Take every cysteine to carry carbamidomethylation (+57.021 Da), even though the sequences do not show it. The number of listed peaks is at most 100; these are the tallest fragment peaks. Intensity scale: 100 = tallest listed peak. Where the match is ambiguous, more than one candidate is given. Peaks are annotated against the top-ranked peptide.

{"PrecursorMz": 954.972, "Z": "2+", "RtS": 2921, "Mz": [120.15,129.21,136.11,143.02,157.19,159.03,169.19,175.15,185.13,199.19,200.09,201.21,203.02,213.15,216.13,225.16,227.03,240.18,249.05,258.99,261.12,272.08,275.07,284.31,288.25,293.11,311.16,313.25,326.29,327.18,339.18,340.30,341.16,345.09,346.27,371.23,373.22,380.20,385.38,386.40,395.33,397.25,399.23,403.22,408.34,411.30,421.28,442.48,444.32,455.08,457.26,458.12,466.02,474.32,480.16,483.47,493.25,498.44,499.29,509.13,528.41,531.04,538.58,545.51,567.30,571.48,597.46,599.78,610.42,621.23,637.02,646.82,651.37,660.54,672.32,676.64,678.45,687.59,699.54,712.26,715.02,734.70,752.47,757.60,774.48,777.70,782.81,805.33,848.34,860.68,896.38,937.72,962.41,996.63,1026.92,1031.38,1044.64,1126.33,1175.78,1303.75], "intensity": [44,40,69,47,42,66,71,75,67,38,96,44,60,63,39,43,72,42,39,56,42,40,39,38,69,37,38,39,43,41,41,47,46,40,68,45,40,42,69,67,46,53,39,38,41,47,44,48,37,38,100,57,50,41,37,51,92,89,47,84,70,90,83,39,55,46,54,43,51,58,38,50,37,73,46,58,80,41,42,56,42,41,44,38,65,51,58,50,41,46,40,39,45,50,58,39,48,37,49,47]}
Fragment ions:
175.15: y1 +R
288.25: y2 +L
403.22: y3 +D
660.54: y5 +EK
860.68: y7 +EA
1044.64: y9 +AL
1175.78: y10 +M
1303.75: y11 +Q
346.27: b3 +SEE
493.25: b4 +F
120.15: F immonium
Proposed sequence: SEEFIQMALEAEKDLR (near certain)
Elemental formula: C82H133N21O29S
Theoretical neutral mass: 1907.9299 Da
Share of listed intensity explained: 13%
Protein match: Phosphoserine aminotransferase (serC, P57397)
Precursor neutral mass: 1907.929 Da
Stretches of unproven order: S1-E3, A8-L9, E10-A11, E12-K13

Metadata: Source species: Buchnera aphidicola str. APS (Acyrthosiphon pisum). Sample details: strain: APS (symbiont of Acyrthosiphon pisum); material: Buchnera cells isolated from pea aphids; host: Acyrthosiphon pisum line LSR1, 4th instar. Digestion of the proteins employed trypsin. Run on Orbitrap Fusion. The fragment scans are low resolution (about ±0.5 m/z).